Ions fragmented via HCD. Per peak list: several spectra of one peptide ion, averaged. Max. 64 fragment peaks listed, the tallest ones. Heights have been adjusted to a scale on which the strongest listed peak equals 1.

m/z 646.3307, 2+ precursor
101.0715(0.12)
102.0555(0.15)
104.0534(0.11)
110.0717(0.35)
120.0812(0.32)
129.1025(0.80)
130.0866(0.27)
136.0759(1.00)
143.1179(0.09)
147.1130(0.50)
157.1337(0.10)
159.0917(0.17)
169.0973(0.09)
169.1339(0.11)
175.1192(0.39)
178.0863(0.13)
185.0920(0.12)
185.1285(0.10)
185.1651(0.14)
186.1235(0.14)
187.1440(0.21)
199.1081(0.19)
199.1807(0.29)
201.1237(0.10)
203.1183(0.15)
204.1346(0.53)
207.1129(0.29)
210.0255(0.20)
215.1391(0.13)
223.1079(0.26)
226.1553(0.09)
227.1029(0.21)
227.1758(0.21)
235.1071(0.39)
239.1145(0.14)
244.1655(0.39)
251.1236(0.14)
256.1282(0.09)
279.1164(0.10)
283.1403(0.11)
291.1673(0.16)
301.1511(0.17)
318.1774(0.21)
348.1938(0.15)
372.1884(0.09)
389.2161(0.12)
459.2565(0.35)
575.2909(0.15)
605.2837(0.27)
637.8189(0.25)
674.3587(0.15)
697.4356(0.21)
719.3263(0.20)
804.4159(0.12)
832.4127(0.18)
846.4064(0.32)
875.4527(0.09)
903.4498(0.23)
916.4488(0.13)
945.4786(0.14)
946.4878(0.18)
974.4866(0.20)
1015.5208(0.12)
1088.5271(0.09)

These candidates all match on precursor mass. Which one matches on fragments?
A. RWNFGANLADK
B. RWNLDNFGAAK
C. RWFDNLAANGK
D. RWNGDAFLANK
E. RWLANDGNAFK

C; RWFDNLAANGK. Counting the matched b and y ions gives 2 for A, 2 for B, 10 for C, 1 for D and 1 for E.

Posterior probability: 0.99
Peak identities:
y1: 147.1130
y2: 204.1346
y3: 318.1774
y4: 389.2161
b4: 605.2837
b5: 719.3263
b6: 832.4127
b7: 903.4498
b8: 974.4866
b9: 1088.5271
y1-H2O: 129.1025
y1-NH3: 130.0866
y2-H2O: 186.1235
y3-NH3: 301.1511
y4-NH3: 372.1884
a6: 804.4159
a7: 875.4527
a8: 946.4878
p-NH3^2+: 637.8189
imm. F: 120.0812
imm. W: 159.0917